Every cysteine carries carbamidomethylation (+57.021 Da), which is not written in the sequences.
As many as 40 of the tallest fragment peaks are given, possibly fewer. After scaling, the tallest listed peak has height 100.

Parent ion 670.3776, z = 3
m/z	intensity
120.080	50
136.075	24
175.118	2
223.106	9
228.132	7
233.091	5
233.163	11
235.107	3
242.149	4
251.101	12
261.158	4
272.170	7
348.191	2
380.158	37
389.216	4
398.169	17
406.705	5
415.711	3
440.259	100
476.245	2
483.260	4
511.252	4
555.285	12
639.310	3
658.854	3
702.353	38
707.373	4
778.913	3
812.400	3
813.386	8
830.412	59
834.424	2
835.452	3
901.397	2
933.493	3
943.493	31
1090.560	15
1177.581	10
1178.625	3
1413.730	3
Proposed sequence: INLIAAPHFVVTTQTLDR (prob. 90%)
Mods: none; Chemical formula: C91H149N25O26; Precursor mass error: +0.2 ppm; Matched intensity: 14%; From protein: Eukaryotic translation initiation factor 2 subunit 1 (eif-2alpha, Q9BKU3); Neutral mass: 2008.111 Da
Fragment assignments:
120.080	50	imm F
136.075	24	unassigned
175.118	2	y1
223.106	9	unassigned
228.132	7	b2
233.091	5	unassigned
233.163	11	unassigned
235.107	3	unassigned
242.149	4	unassigned
251.101	12	unassigned
261.158	4	unassigned
272.170	7	unassigned
348.191	2	unassigned
380.158	37	unassigned
389.216	4	unassigned
398.169	17	unassigned
406.705	5	unassigned
415.711	3	unassigned
440.259	100	unassigned
476.245	2	unassigned
483.260	4	unassigned
511.252	4	unassigned
555.285	12	unassigned
639.310	3	unassigned
658.854	3	y11(2+)
702.353	38	unassigned
707.373	4	y12(2+)
778.913	3	unassigned
812.400	3	unassigned
813.386	8	unassigned
830.412	59	unassigned
834.424	2	y7
835.452	3	unassigned
901.397	2	unassigned
933.493	3	y8
943.493	31	unassigned
1090.560	15	unassigned
1177.581	10	unassigned
1178.625	3	unassigned
1413.730	3	y12

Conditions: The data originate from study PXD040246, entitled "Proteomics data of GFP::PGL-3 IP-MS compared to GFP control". Organism of origin: Caenorhabditis elegans. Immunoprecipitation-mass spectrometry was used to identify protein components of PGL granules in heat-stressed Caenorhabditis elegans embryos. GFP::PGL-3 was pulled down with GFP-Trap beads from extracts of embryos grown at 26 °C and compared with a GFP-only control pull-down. The sample: material: embryos; treatment: heat stress (26 °C); extract: GFP-Trap immunoprecipitation. Proteolysis was carried out with trypsin. Acquisition: HCD on Orbitrap Exploris 480.